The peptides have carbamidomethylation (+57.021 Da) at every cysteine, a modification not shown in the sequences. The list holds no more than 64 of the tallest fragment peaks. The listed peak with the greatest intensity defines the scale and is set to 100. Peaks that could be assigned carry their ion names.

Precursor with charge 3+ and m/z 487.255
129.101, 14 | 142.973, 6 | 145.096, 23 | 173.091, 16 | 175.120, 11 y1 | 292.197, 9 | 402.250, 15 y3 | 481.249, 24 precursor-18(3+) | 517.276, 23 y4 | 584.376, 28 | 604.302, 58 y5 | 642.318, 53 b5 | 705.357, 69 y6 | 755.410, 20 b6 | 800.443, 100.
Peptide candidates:
* ERVQELTSDLNR	very high
Molecular formula: C59H102N20O23; Matched intensity: 58%; Cleavages seen: 6 of 11; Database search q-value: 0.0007; From protein: Endoplasmic reticulum transmembrane protein (Dmel\CG13887, Q9W0M4); Observed mass: 1458.743 Da; Residues whose order the peaks leave open: E1-E5, L10-N11

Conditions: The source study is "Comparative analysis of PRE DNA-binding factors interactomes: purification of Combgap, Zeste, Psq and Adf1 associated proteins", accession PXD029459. The sample was taken from Drosophila melanogaster. Sample conditions: strain: S2 cells; material: nuclear extract; extract: immunoprecipitation eluate. The digest was prepared with trypsin. These spectra were measured on Orbitrap Fusion Lumos.